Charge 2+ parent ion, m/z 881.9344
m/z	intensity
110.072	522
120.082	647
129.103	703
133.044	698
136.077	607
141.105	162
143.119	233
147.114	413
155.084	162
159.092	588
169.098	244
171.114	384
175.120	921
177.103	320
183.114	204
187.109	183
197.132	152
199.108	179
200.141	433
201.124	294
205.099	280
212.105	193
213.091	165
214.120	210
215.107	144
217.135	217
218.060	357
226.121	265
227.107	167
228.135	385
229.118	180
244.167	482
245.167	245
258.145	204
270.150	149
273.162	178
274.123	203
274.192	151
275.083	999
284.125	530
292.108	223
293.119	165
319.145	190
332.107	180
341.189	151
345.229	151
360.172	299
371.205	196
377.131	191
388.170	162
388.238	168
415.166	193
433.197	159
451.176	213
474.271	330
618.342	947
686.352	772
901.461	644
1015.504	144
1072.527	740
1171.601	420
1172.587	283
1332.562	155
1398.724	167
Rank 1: GFC[+57.0215]GGIVGNPADMVNVR - confident
Mods: carbamidomethylation on C3 | Molecular formula: C74H119N23O23S2 | Calculated mass: 1761.8291 Da | Backbone bonds with an ion: 9 of 16 | From protein: Solute carrier family 25 (Mitochondrial dicarboxylate transporter) member 10 (CLF_104488, G7YNU8) | Location: 110-126 | Taxon: Clonorchis sinensis | Neutral mass: 1761.854 Da | Cleavage: one end was not made by the enzyme
Annotation:
imm F: 120.082
imm C(cam): 133.044
y1: 175.120
a2: 177.103
b2: 205.099
int. GGI: 228.135
y2: 274.192
int. C[+57.0215]GG: 275.083
int. PAD: 284.125
y3-NH3: 371.205
int. C[+57.0215]GGI: 388.170
int. PADM: 415.166
y5: 618.342
y8: 901.461
y9: 1015.504
y10: 1072.527
y11: 1171.601
y14: 1398.724

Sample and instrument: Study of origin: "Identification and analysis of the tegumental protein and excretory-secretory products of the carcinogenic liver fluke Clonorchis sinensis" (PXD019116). The study covers Rattus norvegicus and Clonorchis sinensis. Sample details: time: adult stage. The protease here was trypsin. Acquired on LTQ Orbitrap Elite.